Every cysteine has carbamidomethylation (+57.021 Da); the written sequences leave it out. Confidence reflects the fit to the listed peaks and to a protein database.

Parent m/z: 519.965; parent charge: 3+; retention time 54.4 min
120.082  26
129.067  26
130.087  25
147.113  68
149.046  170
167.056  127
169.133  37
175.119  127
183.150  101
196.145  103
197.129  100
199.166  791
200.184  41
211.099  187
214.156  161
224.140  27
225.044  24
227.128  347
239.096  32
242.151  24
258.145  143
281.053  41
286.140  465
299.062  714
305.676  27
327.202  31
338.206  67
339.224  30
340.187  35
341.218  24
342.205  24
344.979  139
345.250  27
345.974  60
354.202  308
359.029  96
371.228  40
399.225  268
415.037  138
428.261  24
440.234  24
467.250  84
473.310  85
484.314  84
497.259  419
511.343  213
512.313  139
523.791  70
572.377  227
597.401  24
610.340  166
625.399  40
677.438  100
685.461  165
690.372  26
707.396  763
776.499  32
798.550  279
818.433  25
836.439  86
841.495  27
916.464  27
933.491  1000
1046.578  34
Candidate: IIDGIIPEPLGGAHR
Estimated probability: 99%
Not ruled out: n/a
Modified residues: none | Theoretical neutral mass: 1556.8675 Da | Bond coverage: 10 of 14 | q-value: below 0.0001 | Taxon: Brucella abortus | Order taken from the database: I1-D3, G12-H14
Ions assigned: 175.12 -> y1 | 440.23 -> y4 | 497.26 -> y5 | 610.34 -> y6 | 305.68 -> y6^2 | 707.40 -> y7 | 354.20 -> y7^2 | 836.44 -> y8 | 933.49 -> y9 | 467.25 -> y9^2 | 1046.58 -> y10 | 523.79 -> y10^2 | 342.21 -> b3 | 399.23 -> b4 | 512.31 -> b5 | 625.40 -> b6 | 690.37 -> y7-NH3 | 818.43 -> y8-H2O | 916.46 -> y9-NH3 | 371.23 -> a4 | 484.31 -> a5 | 597.40 -> a6 | 286.14 -> internal IDG | 340.19 -> internal IPE
Probable second peptide in the scan: QILLVQVVK, charge 2, m/z 520.35; its peaks: 147.11 -> y1 | 242.15 -> b2 | 345.25 -> y3 | 473.31 -> y4 | 572.38 -> y5 | 685.46 -> y6 | 798.55 -> y7

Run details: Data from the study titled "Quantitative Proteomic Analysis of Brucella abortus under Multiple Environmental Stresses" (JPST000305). The sample derives from Brucella abortus. Conditions of this sample: strain: 104-M; material: cells. The proteins were cleaved with trypsin. The mass spectrometer was Q Exactive.